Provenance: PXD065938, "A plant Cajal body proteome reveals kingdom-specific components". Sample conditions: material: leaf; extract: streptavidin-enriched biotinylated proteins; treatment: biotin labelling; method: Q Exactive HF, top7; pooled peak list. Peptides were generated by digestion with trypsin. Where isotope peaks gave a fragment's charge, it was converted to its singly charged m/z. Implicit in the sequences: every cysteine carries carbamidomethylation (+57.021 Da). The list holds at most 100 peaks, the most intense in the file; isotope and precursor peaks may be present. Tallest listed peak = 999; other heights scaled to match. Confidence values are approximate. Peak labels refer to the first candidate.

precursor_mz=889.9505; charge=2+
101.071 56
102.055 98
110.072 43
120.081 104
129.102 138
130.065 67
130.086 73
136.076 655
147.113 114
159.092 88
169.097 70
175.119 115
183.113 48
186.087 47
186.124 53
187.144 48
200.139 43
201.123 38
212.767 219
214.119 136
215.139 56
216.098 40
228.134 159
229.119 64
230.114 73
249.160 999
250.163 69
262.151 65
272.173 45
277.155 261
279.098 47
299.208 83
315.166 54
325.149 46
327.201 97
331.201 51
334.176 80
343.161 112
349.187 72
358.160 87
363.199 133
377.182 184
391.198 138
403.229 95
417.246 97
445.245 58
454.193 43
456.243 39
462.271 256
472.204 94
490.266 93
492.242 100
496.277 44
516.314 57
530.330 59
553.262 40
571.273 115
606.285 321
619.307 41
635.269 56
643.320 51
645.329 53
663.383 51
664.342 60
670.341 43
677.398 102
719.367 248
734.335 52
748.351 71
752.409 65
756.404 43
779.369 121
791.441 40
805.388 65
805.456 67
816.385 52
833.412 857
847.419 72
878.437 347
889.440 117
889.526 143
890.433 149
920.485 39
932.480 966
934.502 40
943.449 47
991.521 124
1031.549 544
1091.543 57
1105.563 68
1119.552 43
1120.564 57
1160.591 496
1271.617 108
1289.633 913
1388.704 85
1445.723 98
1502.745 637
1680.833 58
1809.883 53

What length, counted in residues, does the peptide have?
Peptide length = 16 residues.

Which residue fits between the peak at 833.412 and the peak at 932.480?
A gap of 99.068 fits valine (V), residue mass 99.068.

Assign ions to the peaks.
y(1) at 175.119 | y(2) at 262.151 | y(3) at 363.199 | y(4) at 492.242 | y(5) at 606.285 | y(6) at 719.367 | y(7) at 833.412 | y(8) at 932.480 | y(9) at 1031.549 | y(10) at 1160.591 | y(11) at 1289.633 | y(12) at 1388.704 | y(13) at 1445.723 | y(14) at 1502.745 | b(2) at 277.155 | b(3) at 334.176 | b(4) at 391.198 | b(5) at 490.266 | b(6) at 619.307 | b(7) at 748.351 | b(8) at 847.419 | y(7)-NH3 at 816.385 | y(11)-H2O at 1271.617 | a(2) at 249.160 | a(5) at 462.271 | int(VN-CO) at 186.124 | int(NL-CO) at 200.139 | int(VE-CO) at 201.123 | int(VN) at 214.119 | int(NL) at 228.134 | int(VE) at 229.119 | int(VNL) at 327.201 | int(GGVE) at 343.161 | int(VEE) at 358.160 | imm(E) at 102.055 | imm(Y) at 136.076 | a(2) M+1 at 250.163

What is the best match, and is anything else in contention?
1) YIGGVEEVVNLNETSR [confident]

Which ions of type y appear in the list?
y1, y2, y3, y4, y5, y6, y7, y8, y9, y10, y11, y12, y13 and y14.

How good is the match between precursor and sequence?
The error is +1.0 ppm relative to the theoretical m/z of 889.9496.